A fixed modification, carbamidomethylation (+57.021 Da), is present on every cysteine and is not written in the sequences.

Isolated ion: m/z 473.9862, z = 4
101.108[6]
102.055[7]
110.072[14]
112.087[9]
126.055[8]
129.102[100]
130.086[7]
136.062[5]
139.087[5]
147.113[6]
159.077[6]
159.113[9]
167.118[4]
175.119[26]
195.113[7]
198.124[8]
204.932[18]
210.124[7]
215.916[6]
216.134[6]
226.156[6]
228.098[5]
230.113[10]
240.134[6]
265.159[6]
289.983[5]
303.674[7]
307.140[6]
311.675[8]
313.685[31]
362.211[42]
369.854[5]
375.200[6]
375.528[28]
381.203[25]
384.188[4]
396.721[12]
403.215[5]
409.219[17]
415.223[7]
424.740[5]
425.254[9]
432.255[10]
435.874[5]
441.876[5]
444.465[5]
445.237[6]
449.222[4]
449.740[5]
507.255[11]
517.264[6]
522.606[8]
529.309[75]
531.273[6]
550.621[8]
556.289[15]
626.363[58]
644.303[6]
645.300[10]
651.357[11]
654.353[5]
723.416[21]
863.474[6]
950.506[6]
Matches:
- KTGNSKTQSAS(ph)PPPKER (prob. 0.95)
Mods: phosphorylation on S11
Formula: C75H130N25O30P
Mass error: +0.2 ppm
Share of listed intensity explained: 41%
Bonds covered: 5 of 16
Residues whose order the peaks leave open: K1-S11, K15-E16
Peaks accounted for:
175.119 y1+
432.255 y3+
529.309 y4+
265.159 y4++
626.363 y5+
313.685 y5++
723.416 y6+
362.211 y6++
396.721 y7-H3PO4++
863.474 y8-H3PO4+
950.506 y9-H3PO4+
654.353 y12-H3PO4++
384.188 b4-NH3+
101.108 a1+
445.237 internal SKTQ
102.055 immonium E
112.087 immonium R-NH3

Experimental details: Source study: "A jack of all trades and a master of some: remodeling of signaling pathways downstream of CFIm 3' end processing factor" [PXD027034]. Sample source (organism): Homo sapiens. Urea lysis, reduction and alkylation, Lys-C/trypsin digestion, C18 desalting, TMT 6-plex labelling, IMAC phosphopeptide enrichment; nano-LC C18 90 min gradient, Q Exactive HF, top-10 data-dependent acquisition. Note that the instrument was Q Exactive HF.